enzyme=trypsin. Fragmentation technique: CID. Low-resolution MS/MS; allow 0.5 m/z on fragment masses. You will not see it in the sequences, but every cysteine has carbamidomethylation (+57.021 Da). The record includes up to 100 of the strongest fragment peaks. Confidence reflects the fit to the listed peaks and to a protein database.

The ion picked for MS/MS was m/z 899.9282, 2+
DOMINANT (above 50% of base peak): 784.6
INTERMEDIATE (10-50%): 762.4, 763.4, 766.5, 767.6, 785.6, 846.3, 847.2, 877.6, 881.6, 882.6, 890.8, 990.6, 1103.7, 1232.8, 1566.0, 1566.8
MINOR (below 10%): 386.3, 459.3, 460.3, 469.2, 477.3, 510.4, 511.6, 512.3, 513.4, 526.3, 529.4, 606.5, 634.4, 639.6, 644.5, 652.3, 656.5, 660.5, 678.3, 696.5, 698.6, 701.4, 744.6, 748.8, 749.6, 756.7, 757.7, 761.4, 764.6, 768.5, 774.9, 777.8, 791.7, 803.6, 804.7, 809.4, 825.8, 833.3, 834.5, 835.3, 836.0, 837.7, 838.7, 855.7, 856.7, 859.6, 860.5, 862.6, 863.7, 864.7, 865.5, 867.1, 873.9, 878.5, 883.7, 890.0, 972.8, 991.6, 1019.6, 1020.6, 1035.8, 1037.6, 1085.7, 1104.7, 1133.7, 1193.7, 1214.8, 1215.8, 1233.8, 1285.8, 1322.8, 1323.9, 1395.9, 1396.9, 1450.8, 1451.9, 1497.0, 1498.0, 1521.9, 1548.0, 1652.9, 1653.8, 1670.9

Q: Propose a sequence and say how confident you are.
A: SSQTYEILDREQDSK
Probability correct: 0.99
Other candidates: nothing close

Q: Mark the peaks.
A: {"y4+": 477.3, "y5+": 606.5, "y6+": 762.4, "y7+": 877.6, "y8+": 990.6, "y9+": 1103.7, "y10+": 1232.8, "y11+": 1395.9, "y12+": 1497.0, "y12++": 748.8, "y14++": 856.7, "b6+": 696.5, "b7+": 809.4, "b9+": 1037.6, "b10+": 1193.7, "b11+": 1322.8, "b12+": 1450.8, "b13+": 1566.0, "b14+": 1652.9, "y4-H2O+": 459.3, "y4-NH3+": 460.3, "y6-H2O+": 744.6, "y7-H2O+": 859.6, "y9-H2O+": 1085.7, "y10-H2O+": 1214.8, "b4-H2O+": 386.3, "b6-H2O+": 678.3, "b9-H2O+": 1019.6, "p-H2O++": 890.8, "y6+ M+1": 763.4, "y7+ M+1": 878.5, "y8+ M+1": 991.6, "y9+ M+1": 1104.7, "y10+ M+1": 1233.8, "y11+ M+1": 1396.9, "b12+ M+1": 1451.9, "y12+ M+1": 1498.0, "b13+ M+1": 1566.8, "b14+ M+1": 1653.8}